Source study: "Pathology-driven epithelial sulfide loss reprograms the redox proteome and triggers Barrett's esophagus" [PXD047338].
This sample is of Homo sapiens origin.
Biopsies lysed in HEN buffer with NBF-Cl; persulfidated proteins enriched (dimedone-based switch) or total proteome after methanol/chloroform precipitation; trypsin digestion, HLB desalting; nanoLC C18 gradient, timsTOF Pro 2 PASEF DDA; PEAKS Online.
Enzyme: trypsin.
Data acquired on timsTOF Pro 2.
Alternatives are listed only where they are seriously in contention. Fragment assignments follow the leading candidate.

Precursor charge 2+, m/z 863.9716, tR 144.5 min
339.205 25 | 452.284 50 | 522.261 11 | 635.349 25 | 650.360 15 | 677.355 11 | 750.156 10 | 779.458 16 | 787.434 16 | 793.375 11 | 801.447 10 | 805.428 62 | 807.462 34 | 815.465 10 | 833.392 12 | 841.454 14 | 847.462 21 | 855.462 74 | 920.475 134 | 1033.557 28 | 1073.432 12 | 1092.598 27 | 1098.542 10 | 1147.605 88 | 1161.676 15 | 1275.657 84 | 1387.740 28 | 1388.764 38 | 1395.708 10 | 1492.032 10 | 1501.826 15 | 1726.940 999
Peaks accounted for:
- 522.26: y4
- 635.35: y5 +I
- 920.48: y8 +N(+0.98)GI
- 1033.56: y9 +I
- 1147.61: y10 +N
- 1275.66: y11 +Q
- 1388.76: y12 +L
- 1501.83: y13 +L
- 339.21: b3 +PQL
- 452.28: b4 +L
- 807.46: b7 +QNI
- 1092.60: b10 +N(+0.98)GI
- 787.43: y7-H2O
- 677.36: b6-NH3
- 1387.74: b13-H2O
- 855.46: parent-NH3^2+
- 1726.94: parent
Suggested sequence: PQLLQNIN(+0.98)GIIEAFR (confidence 95%)
Modifications: deamidation on N8; Mass error: -7.4 ppm; Explained intensity: 88%; Cleavages seen: 8 of 14; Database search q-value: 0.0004; Protein: Cornulin (CRNN, Q9UBG3); Protein positions: 2-16; Taxon: Homo sapiens; Measured neutral mass: 1725.929 Da